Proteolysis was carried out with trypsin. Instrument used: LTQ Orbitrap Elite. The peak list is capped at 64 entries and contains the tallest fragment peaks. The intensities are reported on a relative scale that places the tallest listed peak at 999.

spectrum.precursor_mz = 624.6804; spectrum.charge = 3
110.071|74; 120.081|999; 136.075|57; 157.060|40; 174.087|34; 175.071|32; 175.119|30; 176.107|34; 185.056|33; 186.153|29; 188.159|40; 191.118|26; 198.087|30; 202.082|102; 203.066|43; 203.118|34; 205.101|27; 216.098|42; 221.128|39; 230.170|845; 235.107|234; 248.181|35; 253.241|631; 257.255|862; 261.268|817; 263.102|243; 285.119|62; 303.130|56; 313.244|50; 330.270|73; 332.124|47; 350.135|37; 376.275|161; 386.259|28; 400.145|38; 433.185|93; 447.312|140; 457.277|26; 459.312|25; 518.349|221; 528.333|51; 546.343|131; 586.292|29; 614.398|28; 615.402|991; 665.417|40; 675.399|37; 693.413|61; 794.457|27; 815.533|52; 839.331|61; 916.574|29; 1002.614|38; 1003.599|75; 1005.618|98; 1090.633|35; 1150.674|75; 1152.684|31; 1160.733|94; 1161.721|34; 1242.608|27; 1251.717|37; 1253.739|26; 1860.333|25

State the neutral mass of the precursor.
Taking the proton mass 1.00728 off the m/z and then multiplying by 3 gives 1871.019 Da.

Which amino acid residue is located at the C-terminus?
Lysine (K)

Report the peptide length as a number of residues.
Residues: 13.

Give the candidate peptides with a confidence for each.
FDSNTFSTK(tmt)PAAK(tmt) (confidence 0.99)

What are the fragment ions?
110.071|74 unknown; 120.081|999 imm(F); 136.075|57 unknown; 157.060|40 unknown; 174.087|34 unknown; 175.071|32 unknown; 175.119|30 unknown; 176.107|34 unknown; 185.056|33 unknown; 186.153|29 unknown; 188.159|40 unknown; 191.118|26 unknown; 198.087|30 unknown; 202.082|102 unknown; 203.066|43 unknown; 203.118|34 unknown; 205.101|27 unknown; 216.098|42 unknown; 221.128|39 unknown; 230.170|845 tag ion; 235.107|234 a2; 248.181|35 unknown; 253.241|631 unknown; 257.255|862 unknown; 261.268|817 unknown; 263.102|243 b2; 285.119|62 int. SNT-H2O; 303.130|56 int. SNT; 313.244|50 unknown; 330.270|73 unknown; 332.124|47 b3-H2O; 350.135|37 b3; 376.275|161 y1; 386.259|28 unknown; 400.145|38 unknown; 433.185|93 unknown; 447.312|140 y2; 457.277|26 unknown; 459.312|25 unknown; 518.349|221 y3; 528.333|51 int. STK(tmt)-H2O; 546.343|131 int. STK(tmt); 586.292|29 unknown; 614.398|28 unknown; 615.402|991 y4; 665.417|40 unknown; 675.399|37 unknown; 693.413|61 int. FSTK(tmt); 794.457|27 unknown; 815.533|52 unknown; 839.331|61 unknown; 916.574|29 unknown; 1002.614|38 unknown; 1003.599|75 unknown; 1005.618|98 unknown; 1090.633|35 unknown; 1150.674|75 unknown; 1152.684|31 unknown; 1160.733|94 y7; 1161.721|34 unknown; 1242.608|27 unknown; 1251.717|37 unknown; 1253.739|26 unknown; 1860.333|25 unknown

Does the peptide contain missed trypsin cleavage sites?
There are none.

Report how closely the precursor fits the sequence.
0.0 ppm, based on a calculated m/z of 624.6804.

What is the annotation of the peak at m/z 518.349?
Ion: y3. m/z: 518.349. Corresponds to the last 3 residues (AAK), charge 1+.

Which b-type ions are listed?
b2 and b3.